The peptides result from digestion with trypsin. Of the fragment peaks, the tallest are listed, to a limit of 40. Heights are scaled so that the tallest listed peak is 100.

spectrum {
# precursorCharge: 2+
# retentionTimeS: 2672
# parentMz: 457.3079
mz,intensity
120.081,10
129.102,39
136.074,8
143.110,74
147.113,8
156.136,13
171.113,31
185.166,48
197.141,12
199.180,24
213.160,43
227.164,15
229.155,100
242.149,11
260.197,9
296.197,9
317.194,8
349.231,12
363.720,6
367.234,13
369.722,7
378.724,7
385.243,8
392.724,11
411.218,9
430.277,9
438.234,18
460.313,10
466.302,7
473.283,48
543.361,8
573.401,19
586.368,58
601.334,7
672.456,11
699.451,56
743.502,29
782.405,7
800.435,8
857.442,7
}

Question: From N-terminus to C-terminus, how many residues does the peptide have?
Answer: Its length is 9 residues.

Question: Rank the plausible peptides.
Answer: GLAVITVLK
Confidence: 0.99

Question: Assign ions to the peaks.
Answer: 147.113 [y1] | 260.197 [y2] | 460.313 [y4] | 573.401 [y5] | 672.456 [y6] | 743.502 [y7] | 171.113 [b2] | 242.149 [b3] | 129.102 [y1-H2O]

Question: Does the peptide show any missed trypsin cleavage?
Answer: No, none.